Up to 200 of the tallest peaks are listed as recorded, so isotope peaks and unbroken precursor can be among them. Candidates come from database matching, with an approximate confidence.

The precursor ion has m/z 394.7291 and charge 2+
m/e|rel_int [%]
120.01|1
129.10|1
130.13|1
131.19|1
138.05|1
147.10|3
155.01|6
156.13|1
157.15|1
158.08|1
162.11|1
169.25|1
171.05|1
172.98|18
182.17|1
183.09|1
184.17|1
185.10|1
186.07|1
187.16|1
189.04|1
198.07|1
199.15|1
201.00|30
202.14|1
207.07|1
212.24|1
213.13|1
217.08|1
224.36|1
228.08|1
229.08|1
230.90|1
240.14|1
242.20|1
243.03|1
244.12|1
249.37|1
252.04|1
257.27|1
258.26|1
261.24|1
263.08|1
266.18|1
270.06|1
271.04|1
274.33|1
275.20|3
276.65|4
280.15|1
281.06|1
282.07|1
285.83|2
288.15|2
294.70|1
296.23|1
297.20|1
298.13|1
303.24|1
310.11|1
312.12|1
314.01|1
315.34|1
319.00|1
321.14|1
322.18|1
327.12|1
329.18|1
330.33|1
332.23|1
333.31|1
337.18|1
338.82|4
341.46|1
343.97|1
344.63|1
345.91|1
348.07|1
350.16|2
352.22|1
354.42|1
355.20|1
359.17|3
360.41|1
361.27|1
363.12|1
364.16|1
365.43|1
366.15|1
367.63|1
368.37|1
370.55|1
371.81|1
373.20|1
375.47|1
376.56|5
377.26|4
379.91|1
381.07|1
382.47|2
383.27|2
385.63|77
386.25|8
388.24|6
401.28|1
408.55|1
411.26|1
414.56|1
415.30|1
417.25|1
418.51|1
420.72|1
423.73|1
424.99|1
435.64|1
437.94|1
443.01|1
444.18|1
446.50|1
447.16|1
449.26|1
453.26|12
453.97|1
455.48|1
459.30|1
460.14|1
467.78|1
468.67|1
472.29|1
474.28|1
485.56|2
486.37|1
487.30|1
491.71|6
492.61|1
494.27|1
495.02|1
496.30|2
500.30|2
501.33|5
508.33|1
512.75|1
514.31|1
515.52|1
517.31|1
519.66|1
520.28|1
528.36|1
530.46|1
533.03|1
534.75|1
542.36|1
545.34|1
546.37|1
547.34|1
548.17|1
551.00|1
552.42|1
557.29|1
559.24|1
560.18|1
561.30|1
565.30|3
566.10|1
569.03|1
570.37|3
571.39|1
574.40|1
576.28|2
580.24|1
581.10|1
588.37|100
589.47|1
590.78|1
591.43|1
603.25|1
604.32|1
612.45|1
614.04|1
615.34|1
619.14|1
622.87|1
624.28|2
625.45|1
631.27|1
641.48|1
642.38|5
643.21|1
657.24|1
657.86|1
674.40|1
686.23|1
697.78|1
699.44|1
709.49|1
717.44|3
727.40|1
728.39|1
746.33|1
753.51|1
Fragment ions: 147.10 y1, 172.98 a2, 201.00 b2, 275.20 y2, 288.15 b3, 359.17 y6^2, 385.63 p-18^2, 388.24 y3, 501.33 y4, 570.37 y5-18, 571.39 y5-18 iso1, 588.37 y5, 589.47 y5 iso1, 642.38 b6, 643.21 b6 iso1, 717.44 y6
Peptide: AESILQK (99%)
PTMs: none | Elemental formula: C34H61N9O12 | Monoisotopic mass: 787.4440 Da | Mass error: -0.4 ppm | Explained intensity: 65% | Bond coverage: 6 of 6 | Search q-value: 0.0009 | Observed mass: 787.444 Da

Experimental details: The sample comes from Bacillus subtilis subsp. subtilis str. 168. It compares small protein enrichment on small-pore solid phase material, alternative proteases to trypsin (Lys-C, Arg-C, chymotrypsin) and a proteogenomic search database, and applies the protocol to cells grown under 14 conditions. Experimental condition: strain: 168 trp+; material: cells; extract: trypsin digest; method: LTQ Orbitrap Elite, CID. The digestion used trypsin. Dissociation method: CID. Fragment masses are of low resolution, good to about 0.5 m/z.